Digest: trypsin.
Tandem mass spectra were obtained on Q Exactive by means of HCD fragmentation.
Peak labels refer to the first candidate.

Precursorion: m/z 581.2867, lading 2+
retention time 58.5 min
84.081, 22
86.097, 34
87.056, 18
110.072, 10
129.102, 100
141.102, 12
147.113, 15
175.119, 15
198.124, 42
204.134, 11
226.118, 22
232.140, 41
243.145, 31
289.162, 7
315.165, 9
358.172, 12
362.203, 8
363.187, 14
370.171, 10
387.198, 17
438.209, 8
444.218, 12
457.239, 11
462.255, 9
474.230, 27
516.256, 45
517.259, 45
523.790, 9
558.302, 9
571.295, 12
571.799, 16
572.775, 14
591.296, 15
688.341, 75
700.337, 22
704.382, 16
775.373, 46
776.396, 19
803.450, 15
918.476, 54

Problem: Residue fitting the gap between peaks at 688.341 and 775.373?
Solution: A difference of 87.032 is observed; it matches serine (S), residue mass 87.032.

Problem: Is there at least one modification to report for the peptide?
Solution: No reportable modification.

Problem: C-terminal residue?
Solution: It is arginine (R).

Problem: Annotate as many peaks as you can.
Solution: imm(K-17) = 84.081 | imm(N) = 87.056 | y1 = 175.119 | y2 = 232.140 | b4-17 = 370.171 | b4 = 387.198 | y4 = 444.218 | b5 = 474.230 | p-17^2 = 572.775 | y6 = 688.341 | b7-18 = 700.337 | y7 = 775.373

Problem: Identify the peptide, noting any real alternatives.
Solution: SGNKSPFPDGR (0.99)

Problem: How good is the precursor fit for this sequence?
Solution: From the calculated m/z, 581.2860, an error of +1.2 ppm follows.